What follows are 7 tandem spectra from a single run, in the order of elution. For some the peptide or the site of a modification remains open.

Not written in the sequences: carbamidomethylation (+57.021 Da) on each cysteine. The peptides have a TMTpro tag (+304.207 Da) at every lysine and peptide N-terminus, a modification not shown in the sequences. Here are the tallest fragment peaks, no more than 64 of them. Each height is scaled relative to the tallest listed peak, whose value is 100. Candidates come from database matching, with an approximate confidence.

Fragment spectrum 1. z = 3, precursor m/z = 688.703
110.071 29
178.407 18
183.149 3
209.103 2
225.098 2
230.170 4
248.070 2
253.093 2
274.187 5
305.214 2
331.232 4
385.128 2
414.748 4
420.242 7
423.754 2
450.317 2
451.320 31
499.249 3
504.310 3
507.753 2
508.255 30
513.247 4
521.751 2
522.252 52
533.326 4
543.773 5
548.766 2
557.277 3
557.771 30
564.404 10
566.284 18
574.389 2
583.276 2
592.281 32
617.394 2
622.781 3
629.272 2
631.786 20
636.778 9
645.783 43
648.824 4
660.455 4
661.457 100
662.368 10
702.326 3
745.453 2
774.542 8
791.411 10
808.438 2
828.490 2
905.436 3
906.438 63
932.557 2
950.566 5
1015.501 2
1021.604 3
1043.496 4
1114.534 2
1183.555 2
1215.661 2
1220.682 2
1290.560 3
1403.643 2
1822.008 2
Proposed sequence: no confident match

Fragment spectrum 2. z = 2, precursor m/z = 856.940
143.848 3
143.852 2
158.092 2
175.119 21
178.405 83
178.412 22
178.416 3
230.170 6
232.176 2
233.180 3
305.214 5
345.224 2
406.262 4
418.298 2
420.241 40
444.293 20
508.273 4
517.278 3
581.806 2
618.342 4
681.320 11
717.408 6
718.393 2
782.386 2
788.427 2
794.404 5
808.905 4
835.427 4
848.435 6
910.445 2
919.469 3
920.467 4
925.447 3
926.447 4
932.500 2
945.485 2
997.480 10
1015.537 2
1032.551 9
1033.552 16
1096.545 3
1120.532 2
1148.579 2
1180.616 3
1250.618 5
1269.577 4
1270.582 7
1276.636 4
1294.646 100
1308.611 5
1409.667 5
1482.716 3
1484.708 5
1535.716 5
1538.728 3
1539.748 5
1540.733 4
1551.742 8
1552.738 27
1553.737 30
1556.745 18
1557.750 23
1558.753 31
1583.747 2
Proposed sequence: TCDIMATGDVLGR
Certainty: very strong, 99%
Chemical formula: C64[13C]7H122N18[15N]2O24S2 | Species: Homo sapiens
Fragment ions:
mz,ion
175.119,y1
444.293,y4
681.320,b3
1032.551,y10
305.214,intact tag
794.404,b4
1269.577,b9
406.262,b1
925.447,b5
919.469,y9
788.427,y8
158.092,y1-NH3
345.224,y3

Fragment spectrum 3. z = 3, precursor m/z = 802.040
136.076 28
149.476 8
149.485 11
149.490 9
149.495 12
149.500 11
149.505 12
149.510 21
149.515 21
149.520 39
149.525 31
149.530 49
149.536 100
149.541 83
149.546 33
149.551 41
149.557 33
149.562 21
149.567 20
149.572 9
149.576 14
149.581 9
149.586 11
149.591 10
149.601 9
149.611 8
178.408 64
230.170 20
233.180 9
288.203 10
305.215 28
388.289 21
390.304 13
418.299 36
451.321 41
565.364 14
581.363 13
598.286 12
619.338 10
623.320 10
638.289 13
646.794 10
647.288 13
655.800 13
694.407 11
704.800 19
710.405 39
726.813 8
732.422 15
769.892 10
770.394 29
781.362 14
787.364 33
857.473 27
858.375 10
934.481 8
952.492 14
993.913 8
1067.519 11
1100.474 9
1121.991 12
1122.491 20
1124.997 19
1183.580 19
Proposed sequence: IYEFPETDDEEENK, carrying a calcium ion in place of two protons (+37.947 Da) at an undetermined site
Certainty: strong, 90%
Species: Homo sapiens
Fragment ions:
mz,ion
451.321,y1
710.405,b3
418.299,b1
136.076,imm(Y)
305.215,intact tag
857.473,b4
952.492,y5
565.364,y2
390.304,a1
581.363,b2
1067.519,y6
694.407,y3
993.913,y13^2
934.481,y5-H2O

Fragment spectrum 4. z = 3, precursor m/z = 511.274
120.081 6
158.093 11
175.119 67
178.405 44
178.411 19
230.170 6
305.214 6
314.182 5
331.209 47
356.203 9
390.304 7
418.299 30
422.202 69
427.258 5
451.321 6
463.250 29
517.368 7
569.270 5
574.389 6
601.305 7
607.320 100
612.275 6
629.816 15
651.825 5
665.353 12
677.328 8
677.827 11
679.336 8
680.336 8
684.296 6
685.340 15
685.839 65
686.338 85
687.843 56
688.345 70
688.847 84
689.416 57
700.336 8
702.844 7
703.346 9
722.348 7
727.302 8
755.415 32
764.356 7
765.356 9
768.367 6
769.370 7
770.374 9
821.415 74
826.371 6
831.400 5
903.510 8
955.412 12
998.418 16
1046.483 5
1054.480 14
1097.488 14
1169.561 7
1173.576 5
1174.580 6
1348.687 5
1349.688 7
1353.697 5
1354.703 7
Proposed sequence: LVGDVDFEGVR with a sodium ion in place of a proton (+21.982 Da); the site is not settled
Certainty: strong, 90%
Species: Homo sapiens
Fragment ions:
mz,ion
607.320,y5
422.202,y7^2
175.119,y1
689.416,b4
331.209,y3
418.299,b1
998.418,y9-NH3
1097.488,y10-NH3
158.093,y1-NH3
727.302,y6-NH3
390.304,a1
517.368,b2
120.081,imm(F)
305.214,intact tag
574.389,b3
826.371,y7-NH3
314.182,y3-NH3

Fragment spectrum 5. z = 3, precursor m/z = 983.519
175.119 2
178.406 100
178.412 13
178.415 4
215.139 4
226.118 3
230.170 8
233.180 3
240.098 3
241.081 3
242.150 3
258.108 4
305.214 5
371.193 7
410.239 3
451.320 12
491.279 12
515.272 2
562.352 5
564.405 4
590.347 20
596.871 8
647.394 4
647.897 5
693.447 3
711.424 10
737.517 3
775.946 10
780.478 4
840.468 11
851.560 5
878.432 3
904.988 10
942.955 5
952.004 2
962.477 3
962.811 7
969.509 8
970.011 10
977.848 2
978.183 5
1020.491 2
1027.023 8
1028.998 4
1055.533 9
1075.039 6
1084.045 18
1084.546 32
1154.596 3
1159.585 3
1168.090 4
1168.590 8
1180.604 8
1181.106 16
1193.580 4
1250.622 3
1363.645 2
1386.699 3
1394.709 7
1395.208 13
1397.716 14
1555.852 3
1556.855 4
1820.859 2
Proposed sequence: GEVPCTVTSASPLEEATLSELK with a sodium ion in place of a proton (+21.982 Da) (unlocalised)
Certainty: weak, 40%
Fragment ions:
mz,ion
590.347,b3
491.279,b2
451.320,y1
978.183,p-NH3^3 iso1
305.214,intact tag
562.352,a3
780.478,y4
564.405,y2
1556.855,y11 iso1
1555.852,y11
693.447,y3
977.848,p-NH3^3

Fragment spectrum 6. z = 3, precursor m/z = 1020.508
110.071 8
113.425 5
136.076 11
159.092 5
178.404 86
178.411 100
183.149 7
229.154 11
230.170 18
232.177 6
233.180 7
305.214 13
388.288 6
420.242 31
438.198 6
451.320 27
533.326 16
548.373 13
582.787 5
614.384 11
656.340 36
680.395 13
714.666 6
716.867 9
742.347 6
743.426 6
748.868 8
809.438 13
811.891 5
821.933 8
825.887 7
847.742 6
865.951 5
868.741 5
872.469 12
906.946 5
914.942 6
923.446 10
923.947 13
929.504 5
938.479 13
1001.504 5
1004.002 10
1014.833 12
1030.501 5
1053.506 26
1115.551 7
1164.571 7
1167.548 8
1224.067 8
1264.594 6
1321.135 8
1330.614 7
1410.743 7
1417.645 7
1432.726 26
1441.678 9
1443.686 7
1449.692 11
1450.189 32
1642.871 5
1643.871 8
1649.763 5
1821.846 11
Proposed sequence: no reliable match

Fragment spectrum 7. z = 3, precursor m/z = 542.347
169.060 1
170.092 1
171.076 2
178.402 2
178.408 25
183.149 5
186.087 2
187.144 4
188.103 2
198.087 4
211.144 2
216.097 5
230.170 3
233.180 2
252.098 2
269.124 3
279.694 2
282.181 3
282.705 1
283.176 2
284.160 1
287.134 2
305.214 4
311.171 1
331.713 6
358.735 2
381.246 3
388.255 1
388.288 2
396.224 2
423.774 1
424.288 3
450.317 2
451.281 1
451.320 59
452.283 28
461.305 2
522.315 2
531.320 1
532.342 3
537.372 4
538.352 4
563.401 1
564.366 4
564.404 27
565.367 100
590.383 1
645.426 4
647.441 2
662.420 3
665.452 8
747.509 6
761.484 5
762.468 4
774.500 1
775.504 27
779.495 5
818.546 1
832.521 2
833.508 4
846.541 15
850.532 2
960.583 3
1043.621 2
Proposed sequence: FLPLANTLK
Certainty: very strong, 99%
Chemical formula: C65[13C]14H131N13[15N]4O18 | Species: Homo sapiens
Fragment ions:
mz,ion
565.367,b2
451.320,y1
452.283,b1
564.404,y2
775.504,b4
846.541,b5
665.452,y3
747.509,a4
183.149,int(LP-CO)
779.495,y4
761.484,y4-H2O
216.097,int(NT)
762.468,y4-NH3
198.087,int(NT-H2O)
537.372,a2
305.214,intact tag
833.508,y5-NH3
424.288,a1
662.420,b3
269.124,int(ANT-H2O)
282.181,int(PLA)
960.583,b6
381.246,y4-H2O^2
211.144,int(LP)
396.224,int(PLAN)
850.532,y5
832.521,y5-H2O
186.087,int(AN)
188.103,int(NT-CO)
1043.621,b7-H2O
287.134,int(ANT)
647.441,y3-H2O
282.705,y2^2
818.546,a5

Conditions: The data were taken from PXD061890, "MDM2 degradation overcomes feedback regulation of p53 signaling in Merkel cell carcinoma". Species: Homo sapiens. For digestion, trypsin was used. Acquired on Orbitrap Fusion Lumos with HCD.